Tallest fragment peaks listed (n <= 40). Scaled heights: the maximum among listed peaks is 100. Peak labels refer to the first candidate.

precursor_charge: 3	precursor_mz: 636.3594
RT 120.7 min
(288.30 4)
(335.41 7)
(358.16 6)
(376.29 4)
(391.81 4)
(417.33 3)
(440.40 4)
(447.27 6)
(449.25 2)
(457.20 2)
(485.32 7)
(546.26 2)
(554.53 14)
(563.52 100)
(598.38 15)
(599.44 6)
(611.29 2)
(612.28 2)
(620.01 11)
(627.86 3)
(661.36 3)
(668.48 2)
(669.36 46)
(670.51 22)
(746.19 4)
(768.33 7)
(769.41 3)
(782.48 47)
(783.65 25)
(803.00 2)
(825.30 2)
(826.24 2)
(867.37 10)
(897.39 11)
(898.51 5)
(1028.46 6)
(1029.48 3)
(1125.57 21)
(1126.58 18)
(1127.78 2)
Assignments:
y3 +IER	417.33
y6 +VDH	768.33
y7 +E	897.39
y7++	449.25
y8 +M	1028.46
y9 +P	1125.57
y9++	563.52
b3 +(tmt)-LAA	485.32
b4 +I	598.38
b6 +AL	782.48
b14++	867.37
b11-H2O++	668.48
b10++ or y10++	620.01
y5 or b5	669.36
b4 isotope	599.44
y6 isotope	769.41
b6 isotope	783.65
y7 isotope	898.51
y8 isotope	1029.48
y9 isotope	1126.58
Hits:
* (tmt)-LAAIALPMEVDHIER 98%
Mods: a TMT 6/10/11-plex tag on the N-terminus
Elemental formula: C82[13C]4H144N21[15N]O24S
Calculated mass: 1906.0549 Da
Intensity explained: 78%
Bonds covered: 8 of 14
Protein: Clusterin-associated protein 1 (PAPYR_6152, A0ABQ8UN78)
Precursor neutral mass: 1906.056 Da
Residues the ladder does not order: L1-A3, A5-L6, V10-H12, I13-E14

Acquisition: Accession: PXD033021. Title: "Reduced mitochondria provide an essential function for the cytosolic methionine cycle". The sample originates from Paratrimastix pyriformis. Proteins were cut into peptides with trypsin. Fragmentation by CID; spectra measured on Orbitrap Fusion. Fragment masses are of low resolution, good to about 0.5 m/z.